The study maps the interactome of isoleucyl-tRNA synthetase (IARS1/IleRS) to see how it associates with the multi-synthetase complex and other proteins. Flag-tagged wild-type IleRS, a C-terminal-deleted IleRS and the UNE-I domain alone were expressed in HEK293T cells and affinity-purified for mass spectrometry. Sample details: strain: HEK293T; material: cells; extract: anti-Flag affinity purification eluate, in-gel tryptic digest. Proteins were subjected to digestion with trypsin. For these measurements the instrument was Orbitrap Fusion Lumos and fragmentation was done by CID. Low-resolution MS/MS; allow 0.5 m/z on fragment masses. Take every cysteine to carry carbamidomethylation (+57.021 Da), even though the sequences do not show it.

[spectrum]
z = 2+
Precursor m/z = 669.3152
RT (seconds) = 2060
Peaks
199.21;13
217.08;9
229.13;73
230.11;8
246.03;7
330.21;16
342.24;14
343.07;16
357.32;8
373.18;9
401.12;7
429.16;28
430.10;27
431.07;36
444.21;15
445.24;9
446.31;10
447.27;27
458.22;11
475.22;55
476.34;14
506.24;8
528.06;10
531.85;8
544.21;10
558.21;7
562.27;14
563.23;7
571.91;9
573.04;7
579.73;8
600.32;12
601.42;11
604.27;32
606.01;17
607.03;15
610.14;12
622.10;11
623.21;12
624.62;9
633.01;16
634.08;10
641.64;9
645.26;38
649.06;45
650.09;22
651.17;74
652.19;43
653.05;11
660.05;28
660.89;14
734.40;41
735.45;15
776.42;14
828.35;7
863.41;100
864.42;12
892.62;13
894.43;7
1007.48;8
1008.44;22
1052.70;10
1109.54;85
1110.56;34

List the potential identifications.
VMPFSTACNTPL
P(correct): 99%

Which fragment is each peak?
229.13 y2+ | 330.21 y3+ | 444.21 y4+ | 447.27 a4+ | 475.22 b4+ | 476.34 b4+ iso1 | 544.21 b5-H2O+ | 562.27 b5+ | 604.27 y5+ | 645.26 b6-H2O+ | 734.40 b7+ | 735.45 b7+ iso1 | 776.42 y7+ | 863.41 y8+ | 864.42 y8+ iso1 | 894.43 b8+ | 1008.44 b9+ | 1109.54 b10+ | 1110.56 b10+ iso1

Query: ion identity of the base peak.
At m/z 863.41 the ion is y8+, which denotes the last 8 residues (STACNTPL), charge 1+.

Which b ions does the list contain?
b4, b5, b7, b8, b9 and b10.

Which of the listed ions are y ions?
y2, y3, y4, y5, y7 and y8.